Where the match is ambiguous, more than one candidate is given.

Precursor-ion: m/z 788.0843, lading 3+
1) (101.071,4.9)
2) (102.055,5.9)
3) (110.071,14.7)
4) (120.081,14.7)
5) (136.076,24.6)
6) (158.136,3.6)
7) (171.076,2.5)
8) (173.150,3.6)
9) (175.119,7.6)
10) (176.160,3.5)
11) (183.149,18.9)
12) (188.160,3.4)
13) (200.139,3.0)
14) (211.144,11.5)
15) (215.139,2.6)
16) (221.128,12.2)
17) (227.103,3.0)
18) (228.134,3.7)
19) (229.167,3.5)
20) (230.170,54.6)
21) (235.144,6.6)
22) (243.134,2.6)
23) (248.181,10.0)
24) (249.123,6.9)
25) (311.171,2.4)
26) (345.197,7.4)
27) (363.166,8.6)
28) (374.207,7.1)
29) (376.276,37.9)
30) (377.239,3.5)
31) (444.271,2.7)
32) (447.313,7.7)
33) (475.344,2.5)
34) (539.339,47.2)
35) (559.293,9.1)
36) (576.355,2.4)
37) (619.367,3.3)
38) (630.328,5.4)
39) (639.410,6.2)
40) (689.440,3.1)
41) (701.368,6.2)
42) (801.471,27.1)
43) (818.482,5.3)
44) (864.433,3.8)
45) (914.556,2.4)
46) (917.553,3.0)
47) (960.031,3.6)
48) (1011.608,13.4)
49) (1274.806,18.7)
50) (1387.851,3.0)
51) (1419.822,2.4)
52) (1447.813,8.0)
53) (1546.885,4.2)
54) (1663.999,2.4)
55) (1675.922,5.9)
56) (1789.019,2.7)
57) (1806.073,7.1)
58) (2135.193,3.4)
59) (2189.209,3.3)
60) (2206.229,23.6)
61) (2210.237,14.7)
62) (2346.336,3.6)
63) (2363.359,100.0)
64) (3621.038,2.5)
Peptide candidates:
  TFNLTAGSLESTEPIYVYK(+229.16) (90%)
Chemical formula: C106[13C]4H169N22[15N]O34 | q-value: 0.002 | Protein: Pyridoxal-dependent decarboxylase domain-containing protein 1 (PDXDC1, Q6P996) | Position in protein: 662-680 | Organism: Homo sapiens | Precursor neutral mass: 2361.231 Da
Matched peaks:
1) (101.071,4.9) <?>
2) (102.055,5.9) <imm(E)>
3) (110.071,14.7) <?>
4) (120.081,14.7) <imm(F)>
5) (136.076,24.6) <imm(Y)>
6) (158.136,3.6) <?>
7) (171.076,2.5) <?>
8) (173.150,3.6) <?>
9) (175.119,7.6) <?>
10) (176.160,3.5) <?>
11) (183.149,18.9) <?>
12) (188.160,3.4) <?>
13) (200.139,3.0) <?>
14) (211.144,11.5) <?>
15) (215.139,2.6) <?>
16) (221.128,12.2) <a2>
17) (227.103,3.0) <?>
18) (228.134,3.7) <?>
19) (229.167,3.5) <?>
20) (230.170,54.6) <tag ion>
21) (235.144,6.6) <?>
22) (243.134,2.6) <?>
23) (248.181,10.0) <?>
24) (249.123,6.9) <b2>
25) (311.171,2.4) <?>
26) (345.197,7.4) <?>
27) (363.166,8.6) <b3>
28) (374.207,7.1) <int PIY>
29) (376.276,37.9) <y1>
30) (377.239,3.5) <?>
31) (444.271,2.7) <?>
32) (447.313,7.7) <?>
33) (475.344,2.5) <?>
34) (539.339,47.2) <y2>
35) (559.293,9.1) <b5-H2O>
36) (576.355,2.4) <?>
37) (619.367,3.3) <?>
38) (630.328,5.4) <b6-H2O>
39) (639.410,6.2) <?>
40) (689.440,3.1) <?>
41) (701.368,6.2) <?>
42) (801.471,27.1) <y4>
43) (818.482,5.3) <?>
44) (864.433,3.8) <?>
45) (914.556,2.4) <y5>
46) (917.553,3.0) <?>
47) (960.031,3.6) <?>
48) (1011.608,13.4) <y6>
49) (1274.806,18.7) <?>
50) (1387.851,3.0) <?>
51) (1419.822,2.4) <?>
52) (1447.813,8.0) <?>
53) (1546.885,4.2) <?>
54) (1663.999,2.4) <?>
55) (1675.922,5.9) <?>
56) (1789.019,2.7) <?>
57) (1806.073,7.1) <?>
58) (2135.193,3.4) <?>
59) (2189.209,3.3) <?>
60) (2206.229,23.6) <?>
61) (2210.237,14.7) <?>
62) (2346.336,3.6) <?>
63) (2363.359,100.0) <?>
64) (3621.038,2.5) <?>

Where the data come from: The specimen is from Homo sapiens. Recorded for this sample: material: esophageal biopsy; multiplexed: Barrett's esophagus, paired adjacent normal and non-Barrett's control biopsies. Digest: trypsin. Mass spectrometer: Q Exactive HF-X. Charge deconvolution was applied to those fragments whose charge was readable.